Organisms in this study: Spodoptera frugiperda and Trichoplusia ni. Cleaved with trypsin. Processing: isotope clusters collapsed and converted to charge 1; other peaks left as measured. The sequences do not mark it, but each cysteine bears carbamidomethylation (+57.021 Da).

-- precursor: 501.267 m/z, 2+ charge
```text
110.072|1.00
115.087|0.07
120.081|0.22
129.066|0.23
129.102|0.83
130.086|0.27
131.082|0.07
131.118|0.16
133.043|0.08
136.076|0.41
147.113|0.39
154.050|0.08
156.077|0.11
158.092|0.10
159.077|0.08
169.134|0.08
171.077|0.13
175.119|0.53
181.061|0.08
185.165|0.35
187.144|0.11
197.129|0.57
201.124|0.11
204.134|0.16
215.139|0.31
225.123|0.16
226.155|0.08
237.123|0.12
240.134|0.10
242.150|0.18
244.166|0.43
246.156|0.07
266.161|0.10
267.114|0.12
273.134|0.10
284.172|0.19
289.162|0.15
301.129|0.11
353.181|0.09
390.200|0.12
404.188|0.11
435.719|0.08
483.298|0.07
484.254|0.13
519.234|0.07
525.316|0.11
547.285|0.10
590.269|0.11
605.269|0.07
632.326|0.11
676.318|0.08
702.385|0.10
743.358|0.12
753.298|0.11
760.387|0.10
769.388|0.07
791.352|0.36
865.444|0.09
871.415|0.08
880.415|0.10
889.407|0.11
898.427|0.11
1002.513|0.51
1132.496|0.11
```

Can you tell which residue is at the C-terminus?
K = lysine.

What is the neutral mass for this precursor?
It comes to 1000.519 Da, via (m/z − 1.00728) × 2.

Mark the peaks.
ion	m/z
y(1)+ +K	147.11
y(2)+ +G	204.13
y(4)+ +GE	390.20
y(6)+ +LE	632.33
y(7)+ +Q	760.39
b(2)+ +IQ	242.15
y(1)-H2O+	129.10
y(1)-NH3+	130.09
y(7)-NH3+	743.36
y(8)-NH3+	871.42
y(8)-H2O++	435.72
b(2)-NH3+	225.12
b(3)-NH3+	353.18

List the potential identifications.
IQQLEGEGK
Confidence: very high
Competing matches: none